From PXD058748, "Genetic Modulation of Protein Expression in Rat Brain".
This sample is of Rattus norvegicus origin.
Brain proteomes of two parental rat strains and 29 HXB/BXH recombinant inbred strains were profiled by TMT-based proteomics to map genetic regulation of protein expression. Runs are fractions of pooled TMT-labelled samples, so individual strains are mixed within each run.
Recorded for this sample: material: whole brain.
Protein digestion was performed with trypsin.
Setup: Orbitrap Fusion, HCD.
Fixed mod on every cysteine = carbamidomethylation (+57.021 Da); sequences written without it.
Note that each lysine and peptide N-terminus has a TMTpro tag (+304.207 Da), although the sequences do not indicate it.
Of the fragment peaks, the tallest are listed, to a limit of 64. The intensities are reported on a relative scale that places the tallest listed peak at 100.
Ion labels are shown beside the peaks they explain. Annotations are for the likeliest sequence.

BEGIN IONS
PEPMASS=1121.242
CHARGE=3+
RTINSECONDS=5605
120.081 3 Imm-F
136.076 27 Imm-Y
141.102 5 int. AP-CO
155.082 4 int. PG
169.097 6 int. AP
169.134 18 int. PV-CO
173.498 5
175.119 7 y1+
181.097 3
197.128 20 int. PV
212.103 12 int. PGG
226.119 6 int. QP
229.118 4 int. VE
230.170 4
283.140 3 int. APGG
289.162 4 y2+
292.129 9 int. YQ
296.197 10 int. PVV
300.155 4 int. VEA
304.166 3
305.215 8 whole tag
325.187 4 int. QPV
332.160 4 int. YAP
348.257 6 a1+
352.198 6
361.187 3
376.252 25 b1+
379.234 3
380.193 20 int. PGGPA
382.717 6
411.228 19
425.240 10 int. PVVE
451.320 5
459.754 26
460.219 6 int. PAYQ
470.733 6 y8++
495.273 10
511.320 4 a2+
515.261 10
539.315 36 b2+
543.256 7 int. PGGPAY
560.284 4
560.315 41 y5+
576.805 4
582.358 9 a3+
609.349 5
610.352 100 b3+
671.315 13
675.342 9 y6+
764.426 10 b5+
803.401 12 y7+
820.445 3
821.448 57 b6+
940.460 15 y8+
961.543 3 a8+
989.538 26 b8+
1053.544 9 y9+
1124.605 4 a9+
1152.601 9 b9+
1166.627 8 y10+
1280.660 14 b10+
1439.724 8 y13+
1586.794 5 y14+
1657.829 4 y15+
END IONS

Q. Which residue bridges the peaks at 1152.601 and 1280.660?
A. Gap of 128.059 observed, consistent with residue mass 128.059 for glutamine (Q).

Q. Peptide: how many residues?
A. Its length is 29 residues.

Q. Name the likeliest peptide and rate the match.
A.
- AYAPGGPAYQPVVEAFGTDILHQDGTINR	99%

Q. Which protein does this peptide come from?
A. Bifunctional coenzyme A synthase (Coasy, Q5XIA5), residues 394 to 422.

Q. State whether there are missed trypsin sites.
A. No missed cleavages.

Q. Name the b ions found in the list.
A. b1, b2, b3, b5, b6, b8, b9 and b10.